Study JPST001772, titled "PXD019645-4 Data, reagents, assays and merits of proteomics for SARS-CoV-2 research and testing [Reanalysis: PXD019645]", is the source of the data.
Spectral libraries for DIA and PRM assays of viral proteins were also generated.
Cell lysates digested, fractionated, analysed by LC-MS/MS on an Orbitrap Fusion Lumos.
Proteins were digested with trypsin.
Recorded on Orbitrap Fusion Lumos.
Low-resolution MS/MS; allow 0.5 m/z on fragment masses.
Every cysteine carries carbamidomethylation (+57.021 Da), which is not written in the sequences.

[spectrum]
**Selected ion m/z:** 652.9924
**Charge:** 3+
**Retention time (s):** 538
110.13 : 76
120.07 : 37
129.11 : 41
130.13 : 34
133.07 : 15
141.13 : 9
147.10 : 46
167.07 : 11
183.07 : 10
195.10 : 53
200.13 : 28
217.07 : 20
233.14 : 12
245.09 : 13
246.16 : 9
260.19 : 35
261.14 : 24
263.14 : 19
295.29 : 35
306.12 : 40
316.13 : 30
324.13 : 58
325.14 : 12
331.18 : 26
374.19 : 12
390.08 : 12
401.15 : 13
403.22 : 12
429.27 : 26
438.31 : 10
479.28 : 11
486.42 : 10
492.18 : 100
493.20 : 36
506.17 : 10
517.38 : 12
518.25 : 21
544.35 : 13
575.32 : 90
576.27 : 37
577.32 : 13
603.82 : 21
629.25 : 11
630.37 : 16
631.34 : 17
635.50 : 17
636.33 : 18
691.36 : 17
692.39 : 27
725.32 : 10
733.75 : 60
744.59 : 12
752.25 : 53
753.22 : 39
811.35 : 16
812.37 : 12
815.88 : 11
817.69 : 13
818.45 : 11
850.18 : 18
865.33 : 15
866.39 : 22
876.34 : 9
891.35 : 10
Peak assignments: 147.10 y1 +K | 260.19 y2 +L | 331.18 y3 +A | 575.32 y5 +PF | 818.45 y7 +KD | 603.82 y10^2 +LCN | 733.75 y12^2 +PY | 817.69 y14^2 +PA | 195.10 b2 +HG | 324.13 b3 +E | 492.18 b5 +PA | 295.29 b6^2 +P | 752.25 b7 +Y | 865.33 b8 +L | 129.11 y1-H2O | 306.12 b3-H2O | 167.07 a2 | 110.13 immonium H | 120.07 immonium F | 493.20 b5+i | 576.27 y5+i
Peptide candidates:
  HGEPAPYLCNKDPFALK | 0.99
PTMs: only the fixed ones
Molecular formula: C89H133N23O25S
Calculated mass: 1955.9564 Da
Share of listed intensity explained: 56%
Cleavages seen: 11 of 16
Neutral mass: 1955.955 Da